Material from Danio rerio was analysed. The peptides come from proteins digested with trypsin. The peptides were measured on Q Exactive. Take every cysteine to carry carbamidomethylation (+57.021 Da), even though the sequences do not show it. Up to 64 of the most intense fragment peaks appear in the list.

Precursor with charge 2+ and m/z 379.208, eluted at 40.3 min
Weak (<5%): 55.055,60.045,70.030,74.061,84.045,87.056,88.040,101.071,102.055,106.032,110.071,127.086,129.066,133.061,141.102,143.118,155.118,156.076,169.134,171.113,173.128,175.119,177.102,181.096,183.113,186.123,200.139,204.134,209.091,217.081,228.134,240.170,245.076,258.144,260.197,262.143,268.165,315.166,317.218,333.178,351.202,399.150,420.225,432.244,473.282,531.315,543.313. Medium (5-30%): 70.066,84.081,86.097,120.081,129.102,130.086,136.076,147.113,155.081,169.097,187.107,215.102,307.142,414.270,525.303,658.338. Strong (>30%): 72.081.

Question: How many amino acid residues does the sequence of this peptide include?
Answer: It has 7 residues.

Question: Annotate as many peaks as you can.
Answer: 147.11: y(1) +K, 260.20: y(2) +L, 317.22: y(3) +G, 414.27: y(4) +P, 543.31: y(5) +E, 658.34: y(6) +D, 215.10: b(2) +VD, 129.10: y(1)-18, 130.09: y(1)-17, 525.30: y(5)-18, 187.11: a(2), 127.09: internal-PG-28, 143.12: internal-GL-28, 155.08: internal-PG, 171.11: internal-GL, 217.08: internal-DE-28, 245.08: internal-DE, 268.17: internal-PGL, 399.15: internal-DEPG, 70.07: imm P, 72.08: imm V, 84.05: imm E-18, 84.08: imm K-17, 86.10: imm L/I, 88.04: imm D, 102.06: imm E

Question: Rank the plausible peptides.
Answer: VDEPGLK (prob. 99%)

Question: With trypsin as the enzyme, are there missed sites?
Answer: No missed sites.

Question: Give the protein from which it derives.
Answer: Xaa-Pro dipeptidase isoform X1 (pepd, A0AC58HSU1), residues 189 to 195.

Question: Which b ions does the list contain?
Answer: b2.